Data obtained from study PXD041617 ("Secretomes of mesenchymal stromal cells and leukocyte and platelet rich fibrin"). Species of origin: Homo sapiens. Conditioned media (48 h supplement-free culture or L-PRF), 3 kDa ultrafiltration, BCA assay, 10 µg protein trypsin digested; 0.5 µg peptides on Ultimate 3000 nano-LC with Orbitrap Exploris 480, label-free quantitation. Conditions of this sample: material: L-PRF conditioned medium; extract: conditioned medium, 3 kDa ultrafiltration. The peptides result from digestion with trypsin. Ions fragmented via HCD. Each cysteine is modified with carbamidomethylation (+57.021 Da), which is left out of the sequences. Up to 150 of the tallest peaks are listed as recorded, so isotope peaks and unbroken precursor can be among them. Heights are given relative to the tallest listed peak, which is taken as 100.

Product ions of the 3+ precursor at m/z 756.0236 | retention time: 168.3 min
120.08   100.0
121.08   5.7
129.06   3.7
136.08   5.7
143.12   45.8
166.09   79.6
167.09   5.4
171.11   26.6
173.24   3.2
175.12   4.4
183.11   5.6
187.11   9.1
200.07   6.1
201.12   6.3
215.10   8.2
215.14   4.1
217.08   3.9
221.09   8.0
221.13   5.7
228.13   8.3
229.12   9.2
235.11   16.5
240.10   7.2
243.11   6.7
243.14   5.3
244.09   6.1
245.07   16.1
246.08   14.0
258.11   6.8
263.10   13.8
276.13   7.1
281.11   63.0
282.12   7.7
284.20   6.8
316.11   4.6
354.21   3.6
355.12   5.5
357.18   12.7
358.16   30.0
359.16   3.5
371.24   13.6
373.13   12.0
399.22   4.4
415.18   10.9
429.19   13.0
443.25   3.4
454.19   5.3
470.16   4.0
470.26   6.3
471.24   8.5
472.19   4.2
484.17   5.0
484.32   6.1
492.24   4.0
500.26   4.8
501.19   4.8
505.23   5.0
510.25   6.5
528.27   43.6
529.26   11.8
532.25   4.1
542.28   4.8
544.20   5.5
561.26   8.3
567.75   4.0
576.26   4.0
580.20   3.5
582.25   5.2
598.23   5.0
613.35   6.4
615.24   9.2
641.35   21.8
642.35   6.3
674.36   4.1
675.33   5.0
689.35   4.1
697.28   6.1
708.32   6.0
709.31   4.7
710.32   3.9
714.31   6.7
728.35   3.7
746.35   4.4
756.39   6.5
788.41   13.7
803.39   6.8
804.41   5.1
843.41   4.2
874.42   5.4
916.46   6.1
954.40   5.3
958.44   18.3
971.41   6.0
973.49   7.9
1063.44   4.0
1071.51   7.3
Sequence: AVIDEIFQGLDANQDEQVDF
Assignment confidence: secure
Mass error: +2.3 ppm | Cleavages seen: 10 of 19 | Protein match: Protein S100-A12 (S100A12, P80511) | Protein positions: 52-71 | Measured neutral mass: 2265.049 Da | Peptide ends: one end was not made by the enzyme | Order not fixed by the main ion series: A1-V2, L10-V18
Ion assignments:
  166.09 y1
  281.11 y2
  171.11 b2
  284.20 b3
  399.22 b4
  528.27 b5
  641.35 b6
  788.41 b7
  916.46 b8
  973.49 b9
  263.10 y2-H2O
  510.25 b5-H2O
  143.12 a2
  613.35 a6
  187.11 internal VD-CO
  201.12 internal ID-CO
  215.10 internal VD
  215.14 internal EI-CO
  217.08 internal DE-CO
  228.13 internal QV
  229.12 internal ID
  240.10 internal EQ-H2O
  243.11 internal NQ
  243.14 internal EI
  244.09 internal QD
  245.07 internal DE
  258.11 internal EQ
  276.13 internal FQ
  355.12 internal QDE-H2O
  357.18 internal EQV
  358.16 internal IDE
  373.13 internal QDE
  471.24 internal IDEI
  501.19 internal QDEQ
  505.23 internal DEIF
  120.08 imm(F)
  121.08 imm(F) M+1
  167.09 y1 M+1
  282.12 y2 M+1
  359.16 internal IDE M+1
  529.26 b5 M+1